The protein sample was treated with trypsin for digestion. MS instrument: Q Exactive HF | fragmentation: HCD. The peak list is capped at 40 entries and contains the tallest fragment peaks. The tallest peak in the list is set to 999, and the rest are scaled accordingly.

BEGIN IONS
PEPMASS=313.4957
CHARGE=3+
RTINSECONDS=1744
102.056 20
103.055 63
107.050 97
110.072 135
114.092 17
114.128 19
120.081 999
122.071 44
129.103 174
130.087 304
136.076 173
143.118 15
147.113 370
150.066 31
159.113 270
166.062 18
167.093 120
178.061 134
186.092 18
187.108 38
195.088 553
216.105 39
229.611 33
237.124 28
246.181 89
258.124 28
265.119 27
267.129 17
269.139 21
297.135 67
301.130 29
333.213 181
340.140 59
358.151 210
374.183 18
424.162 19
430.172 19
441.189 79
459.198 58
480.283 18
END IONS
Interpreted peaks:
mz,ion
110.072,immonium H
120.081,immonium F
129.103,y1-H2O+
130.087,y1-NH3+
136.076,immonium Y
147.113,y1+
159.113,int(SV-CO)
167.093,a2+
187.108,int(SV)
195.088,b2+
237.124,int(YT-CO)
246.181,y2+
265.119,int(YT)
301.130,int(HY)
333.213,y3+
340.140,b3-H2O+
358.151,b3+
441.189,b4-H2O+
459.198,b4+
480.283,y4+
Peptide: GHYTFSVK
P(correct): 0.99
Also possible: nothing close
Molecular formula: C44H63N11O12
Calculated mass: 937.4658 Da
Mass error: -0.5 ppm
Share of listed intensity explained: 84%
Bonds covered: 6 of 7
Neutral mass: 937.465 Da
Order not fixed by the main ion series: G1-H2